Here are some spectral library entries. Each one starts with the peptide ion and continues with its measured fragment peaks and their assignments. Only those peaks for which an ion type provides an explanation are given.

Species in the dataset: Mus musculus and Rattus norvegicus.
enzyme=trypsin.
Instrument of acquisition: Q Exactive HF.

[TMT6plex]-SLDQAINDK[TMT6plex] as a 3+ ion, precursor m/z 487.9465
- 230.169 (int. 704) [whole tag]
- 289.206 (int. 81) [a1]
- 317.200 (int. 265) [b1]
- 376.273 (int. 514) [y1]
- 402.289 (int. 78) [a2]
- 430.283 (int. 217) [b2]
- 473.290 (int. 30) [y2-H2O]
- 491.299 (int. 225) [y2]
- 545.310 (int. 999) [b3]
- 587.331 (int. 31) [y3-H2O]
- 588.315 (int. 140) [y3-NH3]
- 605.342 (int. 874) [y3]
- 645.372 (int. 129) [a4]
- 673.367 (int. 634) [b4]
- 701.398 (int. 45) [y4-NH3]
- 716.410 (int. 132) [a5]
- 718.423 (int. 78) [y4]
- 727.382 (int. 13) [b5-NH3]
- 744.404 (int. 705) [b5]
- 789.464 (int. 17) [y5]
- 857.492 (int. 34) [b6]
Confidence in the match: almost certain